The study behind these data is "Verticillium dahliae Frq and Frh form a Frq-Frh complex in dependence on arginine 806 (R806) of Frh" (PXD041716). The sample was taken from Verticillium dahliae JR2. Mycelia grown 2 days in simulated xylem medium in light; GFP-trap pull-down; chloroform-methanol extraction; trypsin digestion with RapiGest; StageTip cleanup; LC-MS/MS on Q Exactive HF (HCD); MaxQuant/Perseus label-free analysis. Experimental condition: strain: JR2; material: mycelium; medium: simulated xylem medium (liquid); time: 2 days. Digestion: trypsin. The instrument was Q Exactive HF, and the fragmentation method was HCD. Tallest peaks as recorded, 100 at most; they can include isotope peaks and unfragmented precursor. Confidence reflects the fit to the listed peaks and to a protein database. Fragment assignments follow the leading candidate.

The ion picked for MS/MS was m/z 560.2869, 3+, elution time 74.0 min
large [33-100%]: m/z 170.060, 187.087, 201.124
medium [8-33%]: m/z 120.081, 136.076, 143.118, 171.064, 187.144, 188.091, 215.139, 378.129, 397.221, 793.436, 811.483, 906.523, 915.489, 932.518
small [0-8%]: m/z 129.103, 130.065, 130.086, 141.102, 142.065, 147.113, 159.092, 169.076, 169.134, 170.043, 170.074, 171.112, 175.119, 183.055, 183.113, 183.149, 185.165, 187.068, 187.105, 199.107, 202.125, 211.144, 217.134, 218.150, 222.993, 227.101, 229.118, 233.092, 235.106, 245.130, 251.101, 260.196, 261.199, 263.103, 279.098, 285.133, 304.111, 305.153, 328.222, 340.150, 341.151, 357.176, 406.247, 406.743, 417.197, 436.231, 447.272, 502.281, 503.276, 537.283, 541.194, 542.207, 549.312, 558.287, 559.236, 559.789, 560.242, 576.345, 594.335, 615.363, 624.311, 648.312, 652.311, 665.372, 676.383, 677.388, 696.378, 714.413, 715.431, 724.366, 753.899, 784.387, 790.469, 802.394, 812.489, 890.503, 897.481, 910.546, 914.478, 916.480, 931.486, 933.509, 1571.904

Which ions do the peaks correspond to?
147.113 [y1]; 218.150 [y2]; 183.113 [y3++]; 502.281 [y4]; 615.363 [y5]; 811.483 [y7]; 406.247 [y7++]; 910.546 [y8]; 229.118 [b2]; 129.103 [y1-H2O]; 130.086 [y1-NH3]; 447.272 [y8-NH3++]; 201.124 [a2]; 378.129 [internal DFD]; 541.194 [internal YDFD]; 120.081 [F immonium]; 136.076 [Y immonium]; 202.125 [a2 13C]; 812.489 [y7 13C]

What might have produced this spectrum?
DLYDFDVPVIHFAK
Est. probability: 99%
Competing matches: -

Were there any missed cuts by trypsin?
None.

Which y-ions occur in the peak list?
y1, y2, y3, y4, y5, y7 and y8.

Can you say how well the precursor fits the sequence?
The computed m/z is 560.2874; the error is therefore -0.8 ppm.

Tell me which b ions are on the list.
b2.